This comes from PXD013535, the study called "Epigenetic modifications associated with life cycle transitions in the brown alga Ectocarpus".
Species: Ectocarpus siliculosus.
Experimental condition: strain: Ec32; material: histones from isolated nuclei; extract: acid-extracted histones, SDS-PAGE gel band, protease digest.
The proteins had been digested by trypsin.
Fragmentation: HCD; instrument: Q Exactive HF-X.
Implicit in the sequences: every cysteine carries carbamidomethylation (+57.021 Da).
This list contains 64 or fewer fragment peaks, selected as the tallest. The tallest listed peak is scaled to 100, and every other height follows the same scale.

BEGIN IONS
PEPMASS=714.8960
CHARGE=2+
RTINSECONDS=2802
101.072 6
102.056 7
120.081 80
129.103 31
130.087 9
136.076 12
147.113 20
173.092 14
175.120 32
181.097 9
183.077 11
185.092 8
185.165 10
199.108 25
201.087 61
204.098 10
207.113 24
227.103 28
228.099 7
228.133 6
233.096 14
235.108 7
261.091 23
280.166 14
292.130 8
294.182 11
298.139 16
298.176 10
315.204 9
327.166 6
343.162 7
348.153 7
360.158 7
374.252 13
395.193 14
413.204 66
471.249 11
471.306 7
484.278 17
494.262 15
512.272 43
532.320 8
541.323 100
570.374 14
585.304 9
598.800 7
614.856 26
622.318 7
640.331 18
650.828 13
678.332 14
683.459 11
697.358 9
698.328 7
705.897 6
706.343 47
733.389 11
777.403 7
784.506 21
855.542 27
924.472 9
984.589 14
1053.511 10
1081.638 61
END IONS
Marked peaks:
y1	147.113
y3	315.204
y4	471.306
y5	570.374
y6	683.459
y7	784.506
y8	855.542
y9	984.589
y10	1081.638
y10^2+	541.323
y11^2+	614.856
b2	201.087
b3	348.153
y1-18	129.103
y1-17	130.087
y3-17	298.176
y10-18^2+	532.320
b2-18	183.077
a1	102.056
a2	173.092
precursor-18^2+	705.897
internal-PE-28	199.108
internal-PE	227.103
internal-PEA	298.139
internal-PEATI	512.272
imm F	120.081
Best candidate: EAFPEATIVRPAK [99%]
Theoretical neutral mass: 1427.7773 Da | Precursor error: +0.1 ppm | Intensity explained: 56% | Backbone bonds with an ion: 10 of 12 | Protein's organism: Ectocarpus siliculosus | Observed mass: 1427.777 Da | Residues the ladder does not order: E1-A2, P11-A12